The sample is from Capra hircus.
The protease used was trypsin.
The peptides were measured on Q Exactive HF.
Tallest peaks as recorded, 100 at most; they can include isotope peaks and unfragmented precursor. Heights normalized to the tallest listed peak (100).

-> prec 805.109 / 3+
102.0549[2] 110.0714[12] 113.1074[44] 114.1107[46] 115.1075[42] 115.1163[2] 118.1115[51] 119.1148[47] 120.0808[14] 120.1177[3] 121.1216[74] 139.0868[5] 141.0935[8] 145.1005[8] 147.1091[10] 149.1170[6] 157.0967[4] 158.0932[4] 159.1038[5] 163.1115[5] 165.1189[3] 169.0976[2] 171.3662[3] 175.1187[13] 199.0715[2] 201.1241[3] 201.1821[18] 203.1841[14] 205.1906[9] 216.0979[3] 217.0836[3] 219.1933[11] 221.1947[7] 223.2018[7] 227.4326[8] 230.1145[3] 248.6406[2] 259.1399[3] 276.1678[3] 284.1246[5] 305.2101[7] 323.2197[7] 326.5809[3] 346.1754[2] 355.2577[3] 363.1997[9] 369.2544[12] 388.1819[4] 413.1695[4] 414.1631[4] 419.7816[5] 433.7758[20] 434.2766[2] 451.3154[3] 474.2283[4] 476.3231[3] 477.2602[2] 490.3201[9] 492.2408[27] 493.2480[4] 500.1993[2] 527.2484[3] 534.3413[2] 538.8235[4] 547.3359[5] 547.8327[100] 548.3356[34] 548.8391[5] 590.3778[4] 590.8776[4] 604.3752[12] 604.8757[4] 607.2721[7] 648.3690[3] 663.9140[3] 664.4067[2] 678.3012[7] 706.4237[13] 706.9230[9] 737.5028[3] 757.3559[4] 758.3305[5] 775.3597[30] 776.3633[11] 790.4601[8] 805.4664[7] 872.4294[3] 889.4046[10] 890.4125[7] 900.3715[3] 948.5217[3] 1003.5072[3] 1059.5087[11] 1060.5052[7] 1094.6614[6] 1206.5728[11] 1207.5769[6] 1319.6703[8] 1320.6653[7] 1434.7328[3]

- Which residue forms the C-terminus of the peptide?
  Residue: arginine (R).

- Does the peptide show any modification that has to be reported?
  Yes, it is modified: an iTRAQ 8-plex tag on the N-terminus and an iTRAQ 8-plex tag on K1.

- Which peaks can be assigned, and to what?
  y1 +R at 175.1187, y2 +T at 276.1678, y3 +S at 363.1997, y4 +E at 492.2408, y5 +D at 607.2721, y6 +A at 678.3012, y7 +P at 775.3597, y7^2 at 388.1819, y8 +N at 889.4046, y10 +GL at 1059.5087, y11 +F at 1206.5728, y12 +I at 1319.6703, b1 +[iTRAQ8plex]-K[iTRAQ8plex] at 737.5028, b1^2 at 369.2544, b2^2 +E at 433.7758, b3^2 +L at 490.3201, b4 +D at 1094.6614, b4^2 at 547.8327, b5^2 +I at 604.3752, b7^2 +FG at 706.4237, y1-NH3 at 158.0932, y2-NH3 at 259.1399, y3-NH3 at 346.1754, y4-H2O at 474.2283, y7-H2O at 757.3559, y7-NH3 at 758.3305, b4-H2O^2 at 538.8235, int. PA at 169.0976, int. ES-H2O at 199.0715, int. ES at 217.0836, int. PAD at 284.1246, int. PADE at 413.1695, int. PADES at 500.1993, immonium E at 102.0549, tag ion at 305.2101, reporter ion at 113.1074, reporter ion at 114.1107, reporter ion at 115.1075, reporter ion at 115.1163, reporter ion at 118.1115, reporter ion at 119.1148, reporter ion at 120.1177, reporter ion at 121.1216, b2^2 iso1 at 434.2766, y4 iso1 at 493.2480, b4^2 iso1 at 548.3356, b4^2 iso2 at 548.8391, b5^2 iso1 at 604.8757, b7^2 iso1 at 706.9230, y7 iso1 at 776.3633, y8 iso1 at 890.4125, y10 iso1 at 1060.5052, y11 iso1 at 1207.5769, y12 iso1 at 1320.6653

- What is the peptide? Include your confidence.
  [iTRAQ8plex]-K[iTRAQ8plex]ELDIFGLNPADESTR [secure, 99%]

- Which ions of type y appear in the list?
  y1, y2, y3, y4, y5, y6, y7, y8, y10, y11 and y12.

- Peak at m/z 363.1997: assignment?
  The peak at m/z 363.1997 belongs to y3, i.e. the last 3 residues (STR), charge 1+.

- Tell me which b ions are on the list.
  b1, b2, b3, b4, b5 and b7.